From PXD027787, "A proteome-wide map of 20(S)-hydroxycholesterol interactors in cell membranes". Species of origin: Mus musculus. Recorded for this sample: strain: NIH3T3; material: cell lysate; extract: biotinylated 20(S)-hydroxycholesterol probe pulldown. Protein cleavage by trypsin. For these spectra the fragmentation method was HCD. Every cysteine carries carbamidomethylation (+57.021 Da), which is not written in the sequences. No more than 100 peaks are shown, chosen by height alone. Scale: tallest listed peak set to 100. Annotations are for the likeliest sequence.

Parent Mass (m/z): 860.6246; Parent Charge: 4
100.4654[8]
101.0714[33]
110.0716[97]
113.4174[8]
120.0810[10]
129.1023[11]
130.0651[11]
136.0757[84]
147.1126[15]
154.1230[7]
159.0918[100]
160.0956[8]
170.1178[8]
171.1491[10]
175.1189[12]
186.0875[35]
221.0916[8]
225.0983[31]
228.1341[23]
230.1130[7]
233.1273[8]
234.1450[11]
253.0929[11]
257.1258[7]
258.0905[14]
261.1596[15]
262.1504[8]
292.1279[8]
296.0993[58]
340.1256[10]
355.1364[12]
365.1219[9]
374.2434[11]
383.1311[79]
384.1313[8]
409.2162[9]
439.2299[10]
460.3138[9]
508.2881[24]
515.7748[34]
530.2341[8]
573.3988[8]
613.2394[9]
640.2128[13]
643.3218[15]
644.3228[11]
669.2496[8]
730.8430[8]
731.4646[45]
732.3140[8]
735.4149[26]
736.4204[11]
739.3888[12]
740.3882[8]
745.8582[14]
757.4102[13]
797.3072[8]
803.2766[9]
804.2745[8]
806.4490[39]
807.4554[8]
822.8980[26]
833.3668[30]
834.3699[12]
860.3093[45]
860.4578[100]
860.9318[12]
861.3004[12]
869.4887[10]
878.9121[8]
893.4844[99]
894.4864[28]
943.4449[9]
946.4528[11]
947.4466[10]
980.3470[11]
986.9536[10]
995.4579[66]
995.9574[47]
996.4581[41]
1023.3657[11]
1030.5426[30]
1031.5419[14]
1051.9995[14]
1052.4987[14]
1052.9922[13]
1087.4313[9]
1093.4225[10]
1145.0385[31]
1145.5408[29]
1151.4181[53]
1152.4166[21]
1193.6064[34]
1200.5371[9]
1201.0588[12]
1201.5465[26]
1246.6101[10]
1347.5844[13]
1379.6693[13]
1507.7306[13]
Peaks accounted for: 175.1189 y1+, 262.1504 y2+, 409.2162 y3+, 508.2881 y4+, 735.4149 y6+, 806.4490 y7+, 893.4844 y8+, 1030.5426 y9+, 515.7748 y9++, 1193.6064 y10+, 1379.6693 y12+, 1507.7306 y13+, 822.8980 y14++, 995.4579 y17++, 1051.9995 y18++, 1145.0385 y19++, 296.0993 b2+, 383.1311 b3+, 640.2128 b5+, 803.2766 b6+, 1023.3657 b8+, 1151.4181 b9+, 669.2496 b10++, 745.8582 y13-NH3++, 878.9121 y15-NH3++, 365.1219 b3-H2O+, 355.1364 a3+, 186.0875 int. AN, 221.0916 int. YG, 225.0983 int. HS, 228.1341 int. NL, 258.0905 int. PC, 292.1279 int. YQ, 101.0714 Q immonium, 110.0716 H immonium, 120.0810 F immonium, 136.0757 Y immonium, 159.0918 W immonium, 160.0956 W immonium iso1, 384.1313 b3+ iso1, 736.4204 y6+ iso1, 804.2745 b6+ iso1, 807.4554 y7+ iso1, 894.4864 y8+ iso1, 995.9574 y17++ iso1, 996.4581 y17++ iso2, 1031.5419 y9+ iso1, 1052.4987 y18++ iso1, 1052.9922 y18++ iso2, 1145.5408 y19++ iso1, 1152.4166 b9+ iso1
Best match: [Carbamyl]-DHSPCYGYQWLSEEHQDAYHSANLVFSR
Probability correct: 0.80
Observed mass: 3438.469 Da